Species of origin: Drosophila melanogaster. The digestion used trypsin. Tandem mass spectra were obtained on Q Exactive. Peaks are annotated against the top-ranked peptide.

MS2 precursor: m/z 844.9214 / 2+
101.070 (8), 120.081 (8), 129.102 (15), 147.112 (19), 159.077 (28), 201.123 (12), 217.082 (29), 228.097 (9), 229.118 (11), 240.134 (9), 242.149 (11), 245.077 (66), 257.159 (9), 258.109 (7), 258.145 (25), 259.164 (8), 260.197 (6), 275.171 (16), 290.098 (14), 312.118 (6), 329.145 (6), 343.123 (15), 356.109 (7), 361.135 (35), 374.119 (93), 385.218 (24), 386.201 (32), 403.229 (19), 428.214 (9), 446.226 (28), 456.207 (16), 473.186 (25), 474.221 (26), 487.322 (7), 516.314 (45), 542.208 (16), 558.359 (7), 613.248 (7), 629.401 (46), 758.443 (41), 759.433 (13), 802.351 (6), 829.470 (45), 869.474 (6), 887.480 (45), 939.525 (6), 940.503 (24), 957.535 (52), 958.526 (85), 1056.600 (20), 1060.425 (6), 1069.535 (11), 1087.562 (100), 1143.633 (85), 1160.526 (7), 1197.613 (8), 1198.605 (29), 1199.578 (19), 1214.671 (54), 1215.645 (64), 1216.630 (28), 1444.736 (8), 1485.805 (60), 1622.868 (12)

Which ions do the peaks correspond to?
147.112  y1 +K
275.171  y2 +Q
403.229  y3 +Q
516.314  y4 +L
629.401  y5 +L
758.443  y6 +E
887.480  y7 +E
958.526  y8 +A
1087.562  y9 +E
1215.645  y10 +Q
159.077  b2 +AS
361.135  b4 +SD
474.221  b5 +L
802.351  b8 +QEA
1060.425  b10 +EE
129.102  y1-H2O
257.159  y2-H2O
258.145  y2-NH3
385.218  y3-H2O
386.201  y3-NH3
869.474  y7-H2O
940.503  y8-H2O
1069.535  y9-H2O
1197.613  y10-H2O
1198.605  y10-NH3
228.097  b3-H2O
343.123  b4-H2O
456.207  b5-H2O
446.226  a5
201.123  int. DL-CO
229.118  int. DL
242.149  int. LQ
258.109  int. QE
290.098  int. SSD
329.145  int. QEA
101.070  Q immonium

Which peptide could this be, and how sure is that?
ASSDLQEAEELLQQK
Confidence: secure
Another precursor seems to contribute: DEEVASVQAEAAQVLK (2+), giving b2 245.077, y2 260.197, b3 374.119, b4 473.186, y4 487.322, y5 558.359, y9 957.535, y10 1056.600, y11 1143.633, y12 1214.671